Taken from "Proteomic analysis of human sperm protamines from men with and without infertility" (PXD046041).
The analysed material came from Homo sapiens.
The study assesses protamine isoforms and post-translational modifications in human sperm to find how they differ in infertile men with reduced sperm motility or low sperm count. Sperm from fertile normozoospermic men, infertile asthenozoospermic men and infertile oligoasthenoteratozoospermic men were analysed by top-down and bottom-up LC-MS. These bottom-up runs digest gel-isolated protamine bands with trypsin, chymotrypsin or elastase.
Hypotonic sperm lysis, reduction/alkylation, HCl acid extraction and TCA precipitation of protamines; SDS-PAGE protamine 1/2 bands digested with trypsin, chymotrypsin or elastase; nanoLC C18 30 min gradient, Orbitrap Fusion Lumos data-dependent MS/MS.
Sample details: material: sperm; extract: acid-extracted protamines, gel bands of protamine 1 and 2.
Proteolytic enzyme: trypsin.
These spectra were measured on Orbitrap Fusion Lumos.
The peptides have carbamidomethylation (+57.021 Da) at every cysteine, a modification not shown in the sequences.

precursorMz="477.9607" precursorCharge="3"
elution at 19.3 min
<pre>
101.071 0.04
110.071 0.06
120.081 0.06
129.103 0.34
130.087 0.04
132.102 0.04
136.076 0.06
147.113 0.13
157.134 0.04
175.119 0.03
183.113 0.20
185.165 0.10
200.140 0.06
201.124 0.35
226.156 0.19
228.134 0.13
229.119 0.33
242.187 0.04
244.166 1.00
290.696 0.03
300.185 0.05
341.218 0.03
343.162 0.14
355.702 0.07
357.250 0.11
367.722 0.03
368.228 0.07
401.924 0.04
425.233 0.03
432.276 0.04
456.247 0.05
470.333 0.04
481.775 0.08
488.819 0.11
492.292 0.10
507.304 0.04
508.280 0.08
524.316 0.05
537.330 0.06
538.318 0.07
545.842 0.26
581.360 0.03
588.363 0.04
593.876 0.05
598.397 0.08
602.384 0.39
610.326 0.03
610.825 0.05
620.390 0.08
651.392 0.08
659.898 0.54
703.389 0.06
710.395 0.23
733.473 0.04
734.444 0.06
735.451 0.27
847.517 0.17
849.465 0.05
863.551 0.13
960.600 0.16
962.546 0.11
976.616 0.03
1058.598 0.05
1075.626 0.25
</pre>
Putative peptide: LDLNLKHQILPK
Confidence: confident, 99%
Other possibilities: none in contention
Modifications: none
Molecular formula: C66H114N18O17
Calculated mass: 1430.8609 Da
Error: -0.5 ppm
Share of listed intensity explained: 74%
Backbone bonds with an ion: 11 of 11
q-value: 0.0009
Protein's organism: Homo sapiens
Observed mass: 1430.860 Da
Order not shown by the fragments: none
Marked peaks:
244.166 y2
659.898 y11^2+
602.384 y10^2+
201.124 a2
129.103 y1-18
229.119 b2
735.451 y6
545.842 y9^2+
1075.626 b9
226.156 y2-18
343.162 internal DLN
228.134 internal LN
147.113 y1
863.551 y7
962.546 b8
357.250 y3
488.819 y8^2+
492.292 internal HQIL
481.775 b8^2+
598.397 y5
538.318 b9^2+
368.228 y6^2+
110.071 immonium H
537.330 y9-17^2+
200.140 internal LN-28
1058.598 b9-17
456.247 b4
593.876 y10-17^2+
401.924 y10^3+
470.333 y4
130.087 y1-17
101.071 immonium Q
242.187 internal LK
432.276 y7^2+
507.304 internal LKHQ
341.218 internal LNL